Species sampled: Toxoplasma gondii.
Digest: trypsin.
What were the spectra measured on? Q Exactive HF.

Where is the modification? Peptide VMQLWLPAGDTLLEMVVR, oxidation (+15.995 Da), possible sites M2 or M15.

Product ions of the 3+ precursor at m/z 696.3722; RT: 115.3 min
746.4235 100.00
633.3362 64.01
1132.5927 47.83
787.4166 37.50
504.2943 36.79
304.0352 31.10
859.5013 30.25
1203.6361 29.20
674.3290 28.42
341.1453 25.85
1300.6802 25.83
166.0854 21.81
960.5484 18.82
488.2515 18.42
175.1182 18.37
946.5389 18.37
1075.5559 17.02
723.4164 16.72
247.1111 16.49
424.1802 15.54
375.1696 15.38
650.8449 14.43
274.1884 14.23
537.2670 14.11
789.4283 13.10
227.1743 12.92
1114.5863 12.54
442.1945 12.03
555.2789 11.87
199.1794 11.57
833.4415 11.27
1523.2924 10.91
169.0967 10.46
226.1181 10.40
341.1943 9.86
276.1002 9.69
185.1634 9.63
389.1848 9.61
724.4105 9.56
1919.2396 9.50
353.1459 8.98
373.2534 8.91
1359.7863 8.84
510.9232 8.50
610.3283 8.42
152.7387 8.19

Placement on M2 fits y5 at 633.3362, y6 at 746.4235 and y10 at 1132.5927; placement on M15 does not. The site is M2, that is, VM[+15.9949]QLWLPAGDTLLEMVVR.

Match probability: 0.99
Peak assignments: 169.10 (internal PA), 175.12 (y1), 199.18 (internal LL-CO), 226.12 (internal PAG), 227.17 (internal LL), 247.11 (b2), 274.19 (y2), 276.10 (internal M[+15.9949]Q), 341.15 (internal PAGD), 373.25 (y3), 375.17 (b3), 389.18 (internal M[+15.9949]QL), 442.19 (internal PAGDT), 488.25 (b4), 504.29 (y4), 555.28 (internal PAGDTL), 610.33 (b5-CH4SO), 633.34 (y5), 650.84 (y12 2+), 674.33 (b5), 723.42 (b6-CH4SO), 746.42 (y6), 787.42 (b6), 859.50 (y7), 960.55 (y8), 1114.59 (y10-H2O), 1132.59 (y10), 1203.64 (y11), 1300.68 (y12)